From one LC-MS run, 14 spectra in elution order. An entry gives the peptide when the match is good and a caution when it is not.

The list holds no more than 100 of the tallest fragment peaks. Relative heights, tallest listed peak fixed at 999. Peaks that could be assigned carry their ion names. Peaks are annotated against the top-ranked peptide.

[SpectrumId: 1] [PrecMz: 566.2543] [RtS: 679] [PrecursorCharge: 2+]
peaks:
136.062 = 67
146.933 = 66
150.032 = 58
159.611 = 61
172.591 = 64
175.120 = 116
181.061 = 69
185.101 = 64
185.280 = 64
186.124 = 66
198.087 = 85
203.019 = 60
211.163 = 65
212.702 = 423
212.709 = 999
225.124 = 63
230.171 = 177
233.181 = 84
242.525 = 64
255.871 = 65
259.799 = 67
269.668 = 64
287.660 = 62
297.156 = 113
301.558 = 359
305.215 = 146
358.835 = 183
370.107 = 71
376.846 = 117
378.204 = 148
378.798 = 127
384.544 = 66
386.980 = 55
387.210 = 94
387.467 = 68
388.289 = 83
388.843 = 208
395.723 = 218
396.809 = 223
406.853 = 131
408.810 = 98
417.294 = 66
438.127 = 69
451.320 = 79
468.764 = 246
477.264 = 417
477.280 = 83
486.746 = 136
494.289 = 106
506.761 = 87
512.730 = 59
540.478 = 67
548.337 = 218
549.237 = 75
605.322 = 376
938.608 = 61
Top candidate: none found

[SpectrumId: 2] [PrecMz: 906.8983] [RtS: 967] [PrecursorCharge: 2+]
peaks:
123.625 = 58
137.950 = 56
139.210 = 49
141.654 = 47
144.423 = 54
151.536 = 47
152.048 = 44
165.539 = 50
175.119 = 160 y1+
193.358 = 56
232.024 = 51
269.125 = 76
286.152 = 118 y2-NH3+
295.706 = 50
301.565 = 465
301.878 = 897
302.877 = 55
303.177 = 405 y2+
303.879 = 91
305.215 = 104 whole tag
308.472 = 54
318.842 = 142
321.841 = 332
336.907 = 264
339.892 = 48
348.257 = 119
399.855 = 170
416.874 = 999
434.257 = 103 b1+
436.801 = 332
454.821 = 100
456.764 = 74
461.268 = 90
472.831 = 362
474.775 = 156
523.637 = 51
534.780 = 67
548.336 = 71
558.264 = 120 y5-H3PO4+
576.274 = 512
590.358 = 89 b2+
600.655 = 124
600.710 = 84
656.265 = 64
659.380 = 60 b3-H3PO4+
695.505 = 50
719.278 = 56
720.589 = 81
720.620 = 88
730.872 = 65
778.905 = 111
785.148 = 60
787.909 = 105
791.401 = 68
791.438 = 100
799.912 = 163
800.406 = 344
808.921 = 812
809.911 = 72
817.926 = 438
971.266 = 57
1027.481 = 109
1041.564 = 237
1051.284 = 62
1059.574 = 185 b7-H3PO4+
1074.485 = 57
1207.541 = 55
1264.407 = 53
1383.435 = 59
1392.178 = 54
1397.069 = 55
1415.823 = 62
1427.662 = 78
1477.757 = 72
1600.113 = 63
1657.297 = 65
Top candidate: (tmtpro)-ERS(ph)VSVDS(ph)GEQR
How sure: 0.45
Not ruled out: (tmtpro)-ERS(ph)VS(ph)VDSGEQR 0.25; (tmtpro)-ERSVS(ph)VDS(ph)GEQR 0.10

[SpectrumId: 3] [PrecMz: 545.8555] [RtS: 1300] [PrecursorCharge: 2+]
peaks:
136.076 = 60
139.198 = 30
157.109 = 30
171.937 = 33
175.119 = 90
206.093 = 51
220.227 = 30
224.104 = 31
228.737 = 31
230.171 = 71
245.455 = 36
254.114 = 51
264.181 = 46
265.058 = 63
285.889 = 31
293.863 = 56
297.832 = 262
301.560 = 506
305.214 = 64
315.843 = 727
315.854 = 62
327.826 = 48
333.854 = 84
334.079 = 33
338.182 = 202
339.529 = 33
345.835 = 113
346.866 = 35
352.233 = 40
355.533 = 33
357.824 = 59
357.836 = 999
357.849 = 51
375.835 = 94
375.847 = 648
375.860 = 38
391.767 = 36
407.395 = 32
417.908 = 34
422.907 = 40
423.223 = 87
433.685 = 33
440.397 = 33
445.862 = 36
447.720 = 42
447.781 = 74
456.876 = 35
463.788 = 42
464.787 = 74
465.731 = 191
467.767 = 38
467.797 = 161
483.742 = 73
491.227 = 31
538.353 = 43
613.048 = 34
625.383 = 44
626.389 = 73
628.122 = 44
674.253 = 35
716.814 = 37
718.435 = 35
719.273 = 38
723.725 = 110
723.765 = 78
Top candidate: not identified

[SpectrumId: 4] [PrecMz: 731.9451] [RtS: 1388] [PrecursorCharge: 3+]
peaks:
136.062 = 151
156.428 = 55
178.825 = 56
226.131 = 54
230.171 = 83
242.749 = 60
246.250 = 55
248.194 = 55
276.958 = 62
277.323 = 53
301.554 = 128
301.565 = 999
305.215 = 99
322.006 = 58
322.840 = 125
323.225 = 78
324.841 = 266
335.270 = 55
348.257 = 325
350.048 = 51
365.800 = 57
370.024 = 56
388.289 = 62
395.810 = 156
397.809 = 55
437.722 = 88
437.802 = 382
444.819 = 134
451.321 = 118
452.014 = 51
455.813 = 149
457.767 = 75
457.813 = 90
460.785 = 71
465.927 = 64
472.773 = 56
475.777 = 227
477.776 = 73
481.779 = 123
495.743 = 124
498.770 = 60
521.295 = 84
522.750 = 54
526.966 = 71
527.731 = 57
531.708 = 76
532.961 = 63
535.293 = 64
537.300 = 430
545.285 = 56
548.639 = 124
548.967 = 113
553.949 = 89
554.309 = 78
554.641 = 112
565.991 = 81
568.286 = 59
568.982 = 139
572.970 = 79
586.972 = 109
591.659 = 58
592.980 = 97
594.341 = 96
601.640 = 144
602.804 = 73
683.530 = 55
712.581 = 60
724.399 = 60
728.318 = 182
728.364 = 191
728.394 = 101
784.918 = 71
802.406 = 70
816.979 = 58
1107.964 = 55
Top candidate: unidentified

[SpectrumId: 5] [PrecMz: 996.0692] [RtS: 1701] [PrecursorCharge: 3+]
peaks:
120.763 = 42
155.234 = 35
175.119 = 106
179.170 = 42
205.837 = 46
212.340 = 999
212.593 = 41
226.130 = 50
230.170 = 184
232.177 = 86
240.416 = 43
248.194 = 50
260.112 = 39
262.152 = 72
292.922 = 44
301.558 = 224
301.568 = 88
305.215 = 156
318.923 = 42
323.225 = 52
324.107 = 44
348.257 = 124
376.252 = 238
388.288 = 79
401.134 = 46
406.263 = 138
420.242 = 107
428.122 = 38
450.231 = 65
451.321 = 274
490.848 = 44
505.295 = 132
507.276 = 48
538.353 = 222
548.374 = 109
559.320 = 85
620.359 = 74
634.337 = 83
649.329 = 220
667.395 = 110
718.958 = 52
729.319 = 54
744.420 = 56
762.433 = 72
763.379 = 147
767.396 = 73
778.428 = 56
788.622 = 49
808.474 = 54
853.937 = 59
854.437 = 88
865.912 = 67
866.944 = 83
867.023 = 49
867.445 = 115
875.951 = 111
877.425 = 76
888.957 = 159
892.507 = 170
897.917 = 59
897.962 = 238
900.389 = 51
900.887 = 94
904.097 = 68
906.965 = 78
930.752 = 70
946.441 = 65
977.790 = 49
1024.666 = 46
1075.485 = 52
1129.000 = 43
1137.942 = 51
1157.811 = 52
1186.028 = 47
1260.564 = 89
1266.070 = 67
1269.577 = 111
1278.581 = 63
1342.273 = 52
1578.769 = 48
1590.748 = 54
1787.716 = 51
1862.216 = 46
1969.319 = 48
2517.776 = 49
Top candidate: not identified

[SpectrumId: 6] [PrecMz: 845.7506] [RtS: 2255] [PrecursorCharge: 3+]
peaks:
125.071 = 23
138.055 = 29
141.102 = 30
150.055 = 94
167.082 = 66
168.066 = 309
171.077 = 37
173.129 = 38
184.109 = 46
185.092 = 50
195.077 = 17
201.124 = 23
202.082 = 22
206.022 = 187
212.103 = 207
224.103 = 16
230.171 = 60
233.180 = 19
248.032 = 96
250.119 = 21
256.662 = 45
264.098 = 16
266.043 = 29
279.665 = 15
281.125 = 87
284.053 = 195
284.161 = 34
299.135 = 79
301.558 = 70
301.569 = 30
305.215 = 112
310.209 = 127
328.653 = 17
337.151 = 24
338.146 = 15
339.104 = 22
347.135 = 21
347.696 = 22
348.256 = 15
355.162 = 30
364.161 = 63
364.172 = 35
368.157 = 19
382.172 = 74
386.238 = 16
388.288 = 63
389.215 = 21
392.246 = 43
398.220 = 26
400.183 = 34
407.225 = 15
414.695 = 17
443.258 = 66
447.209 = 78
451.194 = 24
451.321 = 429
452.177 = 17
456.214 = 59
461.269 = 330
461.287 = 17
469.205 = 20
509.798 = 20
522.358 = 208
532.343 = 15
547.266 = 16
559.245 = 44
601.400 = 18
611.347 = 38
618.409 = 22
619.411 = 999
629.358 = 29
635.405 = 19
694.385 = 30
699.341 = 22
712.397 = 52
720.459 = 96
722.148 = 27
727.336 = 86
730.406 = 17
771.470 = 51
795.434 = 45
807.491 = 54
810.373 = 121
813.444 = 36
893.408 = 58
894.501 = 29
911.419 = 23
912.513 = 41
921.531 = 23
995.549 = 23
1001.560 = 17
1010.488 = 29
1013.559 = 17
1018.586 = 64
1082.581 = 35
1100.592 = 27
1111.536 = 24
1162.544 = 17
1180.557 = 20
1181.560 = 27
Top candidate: unknown

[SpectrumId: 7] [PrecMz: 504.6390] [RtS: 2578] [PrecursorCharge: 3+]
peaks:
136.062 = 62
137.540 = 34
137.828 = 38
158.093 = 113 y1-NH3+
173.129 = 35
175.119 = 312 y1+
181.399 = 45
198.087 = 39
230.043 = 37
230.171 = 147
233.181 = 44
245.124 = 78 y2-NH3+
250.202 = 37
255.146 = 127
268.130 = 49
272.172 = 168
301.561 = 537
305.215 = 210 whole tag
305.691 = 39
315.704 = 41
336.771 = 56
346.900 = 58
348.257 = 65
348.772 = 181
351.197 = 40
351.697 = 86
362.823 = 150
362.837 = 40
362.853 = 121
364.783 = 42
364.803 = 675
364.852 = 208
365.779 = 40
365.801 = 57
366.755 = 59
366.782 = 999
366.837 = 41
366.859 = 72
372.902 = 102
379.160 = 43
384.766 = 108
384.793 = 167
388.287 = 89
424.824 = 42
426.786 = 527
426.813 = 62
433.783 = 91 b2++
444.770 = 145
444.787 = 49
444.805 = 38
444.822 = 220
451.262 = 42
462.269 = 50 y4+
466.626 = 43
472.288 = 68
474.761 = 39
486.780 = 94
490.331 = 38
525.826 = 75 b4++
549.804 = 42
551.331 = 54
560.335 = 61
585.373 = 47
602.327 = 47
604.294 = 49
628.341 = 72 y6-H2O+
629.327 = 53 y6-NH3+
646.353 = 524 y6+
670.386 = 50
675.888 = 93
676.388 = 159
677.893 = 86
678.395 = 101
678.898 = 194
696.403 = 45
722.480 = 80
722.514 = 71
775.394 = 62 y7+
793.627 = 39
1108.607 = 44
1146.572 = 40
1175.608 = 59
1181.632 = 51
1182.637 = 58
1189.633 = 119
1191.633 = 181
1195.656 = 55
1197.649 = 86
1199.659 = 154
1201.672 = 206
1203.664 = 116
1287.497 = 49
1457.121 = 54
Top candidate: (tmtpro)-K(tmtpro)EPSTVSR
How sure: 0.60
Not ruled out: none in contention

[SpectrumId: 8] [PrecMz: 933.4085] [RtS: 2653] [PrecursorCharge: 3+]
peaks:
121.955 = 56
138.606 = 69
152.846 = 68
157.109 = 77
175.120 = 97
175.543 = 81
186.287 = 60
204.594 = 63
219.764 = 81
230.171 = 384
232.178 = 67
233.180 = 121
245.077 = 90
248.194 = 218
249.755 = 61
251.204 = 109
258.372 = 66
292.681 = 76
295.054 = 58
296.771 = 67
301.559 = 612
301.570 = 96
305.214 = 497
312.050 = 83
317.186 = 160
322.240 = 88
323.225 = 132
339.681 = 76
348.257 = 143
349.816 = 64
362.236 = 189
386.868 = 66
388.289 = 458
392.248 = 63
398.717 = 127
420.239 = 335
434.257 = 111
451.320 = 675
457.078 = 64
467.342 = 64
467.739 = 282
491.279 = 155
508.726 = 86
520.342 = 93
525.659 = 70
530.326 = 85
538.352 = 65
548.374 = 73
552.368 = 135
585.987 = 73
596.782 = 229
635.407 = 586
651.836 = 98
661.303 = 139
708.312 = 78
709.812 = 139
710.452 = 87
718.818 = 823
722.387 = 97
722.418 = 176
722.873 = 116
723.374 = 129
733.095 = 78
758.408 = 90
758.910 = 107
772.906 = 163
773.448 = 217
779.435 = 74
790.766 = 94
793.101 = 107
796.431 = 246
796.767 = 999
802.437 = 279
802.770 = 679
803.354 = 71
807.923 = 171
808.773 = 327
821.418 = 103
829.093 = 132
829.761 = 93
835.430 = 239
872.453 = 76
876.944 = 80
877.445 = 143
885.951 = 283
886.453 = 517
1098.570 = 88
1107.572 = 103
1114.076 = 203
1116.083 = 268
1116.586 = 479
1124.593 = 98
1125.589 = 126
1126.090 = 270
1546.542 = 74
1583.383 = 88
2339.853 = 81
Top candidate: unidentified

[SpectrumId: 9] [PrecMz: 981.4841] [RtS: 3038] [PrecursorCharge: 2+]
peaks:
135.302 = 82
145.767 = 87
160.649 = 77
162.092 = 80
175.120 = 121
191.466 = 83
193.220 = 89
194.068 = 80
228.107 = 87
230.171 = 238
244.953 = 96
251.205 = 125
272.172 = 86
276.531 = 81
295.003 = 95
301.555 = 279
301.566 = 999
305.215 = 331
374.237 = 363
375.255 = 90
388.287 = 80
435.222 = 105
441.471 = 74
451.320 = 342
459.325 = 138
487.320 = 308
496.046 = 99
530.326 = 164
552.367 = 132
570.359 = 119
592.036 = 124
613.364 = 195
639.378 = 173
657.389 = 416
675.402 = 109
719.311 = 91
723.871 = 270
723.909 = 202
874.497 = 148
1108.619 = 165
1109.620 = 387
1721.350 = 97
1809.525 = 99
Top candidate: unassigned

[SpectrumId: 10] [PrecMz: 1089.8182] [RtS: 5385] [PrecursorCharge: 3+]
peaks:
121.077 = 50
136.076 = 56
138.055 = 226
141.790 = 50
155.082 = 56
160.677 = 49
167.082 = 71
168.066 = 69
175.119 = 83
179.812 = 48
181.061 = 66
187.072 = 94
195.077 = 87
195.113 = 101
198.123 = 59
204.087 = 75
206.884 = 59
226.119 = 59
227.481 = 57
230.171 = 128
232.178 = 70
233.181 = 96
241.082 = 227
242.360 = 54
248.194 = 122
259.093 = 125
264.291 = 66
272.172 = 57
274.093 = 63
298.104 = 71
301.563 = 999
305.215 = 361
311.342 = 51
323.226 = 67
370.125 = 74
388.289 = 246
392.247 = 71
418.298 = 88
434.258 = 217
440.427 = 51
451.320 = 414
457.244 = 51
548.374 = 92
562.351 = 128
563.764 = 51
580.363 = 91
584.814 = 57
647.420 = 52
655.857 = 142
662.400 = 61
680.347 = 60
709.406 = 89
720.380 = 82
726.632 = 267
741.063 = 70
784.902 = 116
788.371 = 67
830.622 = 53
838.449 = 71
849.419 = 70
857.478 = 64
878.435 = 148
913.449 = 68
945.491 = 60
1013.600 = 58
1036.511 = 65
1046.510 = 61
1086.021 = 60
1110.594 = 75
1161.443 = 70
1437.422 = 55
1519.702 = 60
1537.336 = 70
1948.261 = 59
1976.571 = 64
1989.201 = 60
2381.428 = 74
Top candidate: no reliable match

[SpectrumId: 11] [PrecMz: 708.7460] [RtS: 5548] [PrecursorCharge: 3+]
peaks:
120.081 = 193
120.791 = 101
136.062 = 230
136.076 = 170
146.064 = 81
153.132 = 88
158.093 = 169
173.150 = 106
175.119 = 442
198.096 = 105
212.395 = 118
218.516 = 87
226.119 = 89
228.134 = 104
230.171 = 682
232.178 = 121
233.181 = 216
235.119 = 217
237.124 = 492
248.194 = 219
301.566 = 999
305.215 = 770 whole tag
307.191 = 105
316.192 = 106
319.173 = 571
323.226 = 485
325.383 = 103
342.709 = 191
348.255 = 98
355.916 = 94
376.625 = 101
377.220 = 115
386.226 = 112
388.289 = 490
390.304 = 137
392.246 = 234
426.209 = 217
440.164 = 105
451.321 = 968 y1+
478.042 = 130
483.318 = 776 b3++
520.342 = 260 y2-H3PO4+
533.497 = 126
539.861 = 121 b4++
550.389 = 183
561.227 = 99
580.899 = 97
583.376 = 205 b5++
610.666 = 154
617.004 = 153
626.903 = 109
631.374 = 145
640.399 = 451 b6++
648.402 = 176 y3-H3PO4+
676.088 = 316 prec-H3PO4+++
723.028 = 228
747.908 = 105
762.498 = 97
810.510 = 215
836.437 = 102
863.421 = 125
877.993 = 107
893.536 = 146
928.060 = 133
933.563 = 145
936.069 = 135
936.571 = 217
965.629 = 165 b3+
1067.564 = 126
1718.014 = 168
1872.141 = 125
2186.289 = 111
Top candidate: (tmtpro)-K(tmtpro)LDLSNVQS(ph)K(tmtpro)
How sure: 0.90
Not ruled out: none in contention

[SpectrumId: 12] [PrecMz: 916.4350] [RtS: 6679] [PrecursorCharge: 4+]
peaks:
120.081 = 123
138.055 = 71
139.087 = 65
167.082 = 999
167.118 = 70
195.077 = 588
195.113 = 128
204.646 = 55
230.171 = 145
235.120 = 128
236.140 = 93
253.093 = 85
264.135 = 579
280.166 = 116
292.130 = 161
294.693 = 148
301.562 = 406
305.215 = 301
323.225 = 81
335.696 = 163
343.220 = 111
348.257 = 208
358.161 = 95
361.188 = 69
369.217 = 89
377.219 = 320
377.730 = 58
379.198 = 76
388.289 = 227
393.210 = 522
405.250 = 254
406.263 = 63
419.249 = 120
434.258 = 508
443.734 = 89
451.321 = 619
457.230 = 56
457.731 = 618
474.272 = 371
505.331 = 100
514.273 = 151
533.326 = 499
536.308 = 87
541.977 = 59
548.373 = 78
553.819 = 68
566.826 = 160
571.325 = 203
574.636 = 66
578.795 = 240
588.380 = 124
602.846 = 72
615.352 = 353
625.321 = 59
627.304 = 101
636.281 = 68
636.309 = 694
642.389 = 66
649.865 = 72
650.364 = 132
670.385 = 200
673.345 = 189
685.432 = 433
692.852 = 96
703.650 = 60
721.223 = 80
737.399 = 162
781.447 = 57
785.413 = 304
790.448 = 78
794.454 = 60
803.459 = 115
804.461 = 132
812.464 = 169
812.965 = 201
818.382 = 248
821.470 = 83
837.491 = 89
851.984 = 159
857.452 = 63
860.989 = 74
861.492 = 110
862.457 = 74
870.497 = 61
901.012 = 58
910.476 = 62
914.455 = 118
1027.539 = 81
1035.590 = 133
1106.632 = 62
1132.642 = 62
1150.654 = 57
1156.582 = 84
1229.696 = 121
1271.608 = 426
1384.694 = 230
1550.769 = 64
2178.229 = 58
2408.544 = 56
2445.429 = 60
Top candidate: unknown

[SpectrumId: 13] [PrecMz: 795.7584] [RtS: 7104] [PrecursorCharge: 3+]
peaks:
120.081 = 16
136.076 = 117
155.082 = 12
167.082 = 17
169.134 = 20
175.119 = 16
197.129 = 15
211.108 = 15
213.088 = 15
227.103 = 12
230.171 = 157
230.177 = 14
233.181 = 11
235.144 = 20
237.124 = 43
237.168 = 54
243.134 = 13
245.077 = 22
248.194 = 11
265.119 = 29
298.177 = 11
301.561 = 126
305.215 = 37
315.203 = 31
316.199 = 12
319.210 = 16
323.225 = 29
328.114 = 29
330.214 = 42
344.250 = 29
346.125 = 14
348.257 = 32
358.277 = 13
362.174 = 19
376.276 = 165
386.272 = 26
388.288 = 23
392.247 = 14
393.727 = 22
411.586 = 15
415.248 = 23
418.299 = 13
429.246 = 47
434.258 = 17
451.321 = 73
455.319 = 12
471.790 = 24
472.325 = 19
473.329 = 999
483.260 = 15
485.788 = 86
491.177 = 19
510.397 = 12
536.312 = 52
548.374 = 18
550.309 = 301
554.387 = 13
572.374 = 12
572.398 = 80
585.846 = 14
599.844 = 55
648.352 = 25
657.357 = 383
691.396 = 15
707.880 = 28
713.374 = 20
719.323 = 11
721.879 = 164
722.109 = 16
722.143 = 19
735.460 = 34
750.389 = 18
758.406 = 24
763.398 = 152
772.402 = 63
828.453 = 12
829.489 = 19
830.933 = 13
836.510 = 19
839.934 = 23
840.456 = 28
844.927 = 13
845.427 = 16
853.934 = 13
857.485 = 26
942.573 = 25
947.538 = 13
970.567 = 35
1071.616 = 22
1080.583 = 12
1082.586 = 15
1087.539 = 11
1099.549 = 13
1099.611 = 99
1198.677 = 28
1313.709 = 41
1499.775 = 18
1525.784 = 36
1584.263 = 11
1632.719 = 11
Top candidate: unassigned

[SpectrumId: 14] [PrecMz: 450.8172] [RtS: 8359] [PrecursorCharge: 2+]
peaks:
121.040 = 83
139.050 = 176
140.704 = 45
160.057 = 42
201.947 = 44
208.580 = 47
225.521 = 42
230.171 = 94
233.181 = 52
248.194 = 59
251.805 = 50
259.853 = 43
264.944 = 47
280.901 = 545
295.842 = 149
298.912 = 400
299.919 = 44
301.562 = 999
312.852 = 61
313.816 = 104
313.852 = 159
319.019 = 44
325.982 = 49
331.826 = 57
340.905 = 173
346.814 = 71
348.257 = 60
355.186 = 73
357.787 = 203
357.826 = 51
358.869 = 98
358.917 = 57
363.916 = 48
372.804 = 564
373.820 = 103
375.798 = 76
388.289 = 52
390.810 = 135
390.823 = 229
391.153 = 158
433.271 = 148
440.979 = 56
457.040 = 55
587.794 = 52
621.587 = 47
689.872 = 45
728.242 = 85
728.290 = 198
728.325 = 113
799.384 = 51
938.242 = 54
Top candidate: no confident match

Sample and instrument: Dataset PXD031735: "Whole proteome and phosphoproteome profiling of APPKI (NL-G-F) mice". Sample origin: Mus musculus. Digestion of the proteins employed trypsin. For these measurements the instrument was Q Exactive HF and fragmentation was done by HCD.